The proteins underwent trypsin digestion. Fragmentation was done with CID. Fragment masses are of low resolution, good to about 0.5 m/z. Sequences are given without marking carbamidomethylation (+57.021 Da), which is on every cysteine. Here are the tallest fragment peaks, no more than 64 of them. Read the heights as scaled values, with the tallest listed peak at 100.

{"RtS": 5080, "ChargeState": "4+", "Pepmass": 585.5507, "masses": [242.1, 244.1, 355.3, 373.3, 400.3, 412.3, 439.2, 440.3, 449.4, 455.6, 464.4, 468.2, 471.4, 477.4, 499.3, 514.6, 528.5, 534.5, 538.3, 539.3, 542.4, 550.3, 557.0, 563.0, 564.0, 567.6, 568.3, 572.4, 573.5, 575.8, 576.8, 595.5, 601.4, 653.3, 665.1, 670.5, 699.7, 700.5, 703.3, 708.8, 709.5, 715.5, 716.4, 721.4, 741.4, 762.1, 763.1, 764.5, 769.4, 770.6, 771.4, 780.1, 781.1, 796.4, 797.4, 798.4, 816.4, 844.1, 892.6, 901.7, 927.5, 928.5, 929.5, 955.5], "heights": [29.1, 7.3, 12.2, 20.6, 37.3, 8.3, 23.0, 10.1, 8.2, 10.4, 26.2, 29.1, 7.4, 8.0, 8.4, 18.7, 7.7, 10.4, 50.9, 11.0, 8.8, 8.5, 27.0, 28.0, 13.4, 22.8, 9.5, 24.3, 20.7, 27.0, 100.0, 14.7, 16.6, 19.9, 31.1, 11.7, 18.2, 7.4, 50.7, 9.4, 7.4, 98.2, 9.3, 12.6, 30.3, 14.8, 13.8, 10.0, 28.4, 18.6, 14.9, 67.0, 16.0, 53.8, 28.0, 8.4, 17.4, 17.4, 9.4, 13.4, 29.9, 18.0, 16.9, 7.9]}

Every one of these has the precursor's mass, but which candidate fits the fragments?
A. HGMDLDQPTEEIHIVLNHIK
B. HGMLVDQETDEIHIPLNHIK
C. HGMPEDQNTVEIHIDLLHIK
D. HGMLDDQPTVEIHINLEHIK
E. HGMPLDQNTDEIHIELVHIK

Answer B: HGMLVDQETDEIHIPLNHIK.

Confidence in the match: 0.99
Interpreted peaks: 242.1 y(2)-H2O, 439.2 b(4), 471.4 y(12)-H2O³⁺, 538.3 b(5), 539.3 b(5) isotope, 653.3 b(6), 665.1 y(11)²⁺, 703.3 y(6)-H2O, 715.5 y(12)²⁺, 721.4 y(6), 780.1 y(13)²⁺, 844.1 y(14)²⁺, 901.7 y(15)²⁺